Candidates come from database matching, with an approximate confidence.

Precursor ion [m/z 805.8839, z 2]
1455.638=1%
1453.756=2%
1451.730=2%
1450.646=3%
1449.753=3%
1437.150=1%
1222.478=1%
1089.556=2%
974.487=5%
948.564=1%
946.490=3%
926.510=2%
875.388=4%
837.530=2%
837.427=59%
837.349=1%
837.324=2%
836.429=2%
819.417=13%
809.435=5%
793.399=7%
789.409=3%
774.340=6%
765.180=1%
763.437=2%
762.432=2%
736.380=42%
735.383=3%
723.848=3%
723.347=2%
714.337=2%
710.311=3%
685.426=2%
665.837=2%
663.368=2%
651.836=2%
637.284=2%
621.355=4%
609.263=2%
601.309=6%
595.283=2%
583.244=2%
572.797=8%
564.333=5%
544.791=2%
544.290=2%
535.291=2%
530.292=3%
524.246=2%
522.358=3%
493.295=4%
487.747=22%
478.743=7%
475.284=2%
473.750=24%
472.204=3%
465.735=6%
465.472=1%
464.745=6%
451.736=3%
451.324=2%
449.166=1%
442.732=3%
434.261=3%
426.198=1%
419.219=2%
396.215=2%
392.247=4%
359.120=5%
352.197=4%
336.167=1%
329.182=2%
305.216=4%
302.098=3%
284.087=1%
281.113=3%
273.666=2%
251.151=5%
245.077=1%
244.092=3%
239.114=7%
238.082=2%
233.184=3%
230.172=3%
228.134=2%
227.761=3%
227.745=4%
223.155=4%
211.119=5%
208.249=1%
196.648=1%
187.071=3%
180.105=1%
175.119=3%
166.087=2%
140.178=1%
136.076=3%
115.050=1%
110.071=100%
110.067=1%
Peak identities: 166.087 is y(1) +F; 281.113 is y(2) +D; 637.284 is y(6); 774.340 is y(7) +H; 875.388 is y(8) +T; 392.247 is b(1) +(+304.21)-S; 493.295 is b(2) +T; 564.333 is b(3) +A; 621.355 is b(4) +G; 736.380 is b(5) +D; 837.427 is b(6) +T; 974.487 is b(7) +H; 487.747 is b(7)++; 544.290 is b(8)++ +L; 572.797 is b(9)++ +G; 601.309 is b(10)++ +G; 665.837 is b(11)++ +E; 723.347 is b(12)++ +D; 449.166 is y(4)-H2O; 475.284 is b(2)-H2O; 819.417 is b(6)-H2O; 478.743 is b(7)-H2O++; 714.337 is b(12)-H2O++; 809.435 is a(6); 946.490 is a(7); 115.050 is internal GG; 187.071 is internal GE; 211.119 is internal TH-CO; 223.155 is internal HL-CO; 228.134 is internal LGG; 239.114 is internal TH; 244.092 is internal AGD; 245.077 is internal ED; 251.151 is internal HL; 284.087 is internal GED-H2O; 302.098 is internal GED; 352.197 is internal THL; 359.120 is internal GGED; 110.071 is immonium H; 305.216 is tag ion; 544.791 is b(8)++ isotope; 723.848 is b(12)++ isotope
Peptide call: (+304.21)-STAGDTHLGGEDF 99%
Modifications: a TMTpro tag on the N-terminus; Chemical formula: C62[13C]7H104N16[15N]2O26; Precursor error: -0.8 ppm; Share of listed intensity explained: 71%; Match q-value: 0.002; Measured neutral mass: 1609.753 Da

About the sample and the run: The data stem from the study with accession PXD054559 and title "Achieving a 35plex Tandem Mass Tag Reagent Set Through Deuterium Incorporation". The biological source of the sample is Homo sapiens. Recorded for this sample: material: cells. Enzyme used for proteolysis: trypsin. Fragmented using HCD.